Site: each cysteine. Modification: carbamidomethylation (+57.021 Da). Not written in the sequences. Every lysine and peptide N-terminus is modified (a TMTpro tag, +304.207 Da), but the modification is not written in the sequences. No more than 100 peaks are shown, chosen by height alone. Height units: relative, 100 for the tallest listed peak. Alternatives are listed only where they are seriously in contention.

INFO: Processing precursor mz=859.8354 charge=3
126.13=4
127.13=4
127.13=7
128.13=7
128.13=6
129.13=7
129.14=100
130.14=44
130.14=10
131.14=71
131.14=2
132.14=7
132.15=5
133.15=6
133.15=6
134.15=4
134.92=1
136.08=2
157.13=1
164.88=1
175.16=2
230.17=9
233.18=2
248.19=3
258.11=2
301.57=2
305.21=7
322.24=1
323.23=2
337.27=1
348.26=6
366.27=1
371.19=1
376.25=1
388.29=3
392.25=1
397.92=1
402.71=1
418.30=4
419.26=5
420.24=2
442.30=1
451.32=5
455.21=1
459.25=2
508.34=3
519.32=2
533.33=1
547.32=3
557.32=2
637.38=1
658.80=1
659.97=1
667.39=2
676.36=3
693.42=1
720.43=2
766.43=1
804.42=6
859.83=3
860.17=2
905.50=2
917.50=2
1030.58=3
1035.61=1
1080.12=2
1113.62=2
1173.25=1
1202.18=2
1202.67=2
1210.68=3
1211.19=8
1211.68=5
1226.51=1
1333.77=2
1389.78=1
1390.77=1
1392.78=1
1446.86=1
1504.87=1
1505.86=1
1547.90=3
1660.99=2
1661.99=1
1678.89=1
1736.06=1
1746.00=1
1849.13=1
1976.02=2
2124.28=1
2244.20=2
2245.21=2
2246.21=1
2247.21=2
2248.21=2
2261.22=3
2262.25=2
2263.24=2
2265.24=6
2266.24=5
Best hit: NQEQLLTLANILREEGK
Confidence in the match: 99%
Modifications: only the fixed ones; Elemental formula: C100[13C]14H195N27[15N]4O35; Theoretical neutral mass: 2576.4783 Da; Precursor error: +2.4 ppm; Source protein: Heme-binding protein 2 (Hebp2, A6JPA3); Order not shown by the fragments: A9-I11, L12-R13
Marked peaks: 451.32 y1; 508.34 y2; 637.38 y3; 766.43 y4; 1035.61 y6; 1333.77 y9; 667.39 y9^2; 1446.86 y10; 1547.90 y11; 1660.99 y12; 1080.12 y16^2; 419.26 b1; 547.32 b2; 676.36 b3; 804.42 b4; 917.50 b5; 1030.58 b6; 905.50 y5-17; 1113.62 b7-18; 519.32 a2; 859.83 parent^3; 371.19 internal-EQL; 305.21 whole tag; 126.13 reporter ion; 127.13 reporter ion; 127.13 reporter ion; 128.13 reporter ion; 128.13 reporter ion; 129.13 reporter ion; 129.14 reporter ion; 130.14 reporter ion; 130.14 reporter ion; 131.14 reporter ion; 131.14 reporter ion; 132.14 reporter ion; 132.15 reporter ion; 133.15 reporter ion; 133.15 reporter ion; 134.15 reporter ion; 860.17 parent^3 iso1; 1661.99 y12 iso1

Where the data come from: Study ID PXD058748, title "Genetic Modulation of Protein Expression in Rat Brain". Sample: Rattus norvegicus. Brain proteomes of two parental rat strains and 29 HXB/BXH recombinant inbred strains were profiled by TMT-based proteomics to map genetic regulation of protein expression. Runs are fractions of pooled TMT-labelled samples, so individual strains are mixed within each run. The sample: material: whole brain. Peptides were produced with trypsin as the protease. MS instrument: Orbitrap Fusion | fragmentation: HCD.